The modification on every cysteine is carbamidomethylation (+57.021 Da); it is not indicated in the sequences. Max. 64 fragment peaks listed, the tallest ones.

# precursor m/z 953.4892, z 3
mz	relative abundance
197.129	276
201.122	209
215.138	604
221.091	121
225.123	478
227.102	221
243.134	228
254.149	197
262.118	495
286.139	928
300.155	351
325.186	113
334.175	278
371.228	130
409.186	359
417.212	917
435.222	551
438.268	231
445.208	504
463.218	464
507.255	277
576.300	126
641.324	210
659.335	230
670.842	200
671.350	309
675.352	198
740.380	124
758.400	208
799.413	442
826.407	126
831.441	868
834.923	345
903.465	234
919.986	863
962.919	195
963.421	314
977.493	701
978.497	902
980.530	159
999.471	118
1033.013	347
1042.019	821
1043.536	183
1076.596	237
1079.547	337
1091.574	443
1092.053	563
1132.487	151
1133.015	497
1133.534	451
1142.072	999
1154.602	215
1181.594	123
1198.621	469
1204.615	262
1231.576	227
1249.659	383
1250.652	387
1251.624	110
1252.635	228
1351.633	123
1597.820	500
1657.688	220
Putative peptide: ELGYLTVEN[Deamidated]GIAPNHGLTFPLNSCLK
Probability correct: 99%
Competing matches: n/a
Molecular formula: C128H200N32O40S
Calculated monoisotopic mass: 2857.4320 Da
Backbone bonds with an ion: 14 of 25
Measured neutral mass: 2857.446 Da
Assignments:
mz,ion
201.122,internal-TV
215.138,a2
221.091,internal-GY
225.123,b2-H2O
243.134,b2
286.139,internal-N[Deamidated]GI
300.155,b3
325.186,internal-PLN
334.175,internal-LGY
435.222,a4
445.208,b4-H2O
463.218,b4
507.255,y4
576.300,b5
659.335,b6-H2O
758.400,b7-H2O
799.413,y14^2
826.407,y15-NH3^2
831.441,y7
834.923,y15^2
919.986,y17^2
977.493,y18^2
978.497,y8
1033.013,y19-H2O^2
1042.019,y19^2
1079.547,y9
1142.072,y21^2
1198.621,y22^2
1249.659,y11
1250.652,y11 13C
1597.820,y14

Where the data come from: Sample source (organism): Homo sapiens. Recorded for this sample: strain: LoVo. Enzyme used for proteolysis: trypsin. Fragment ions were generated by HCD.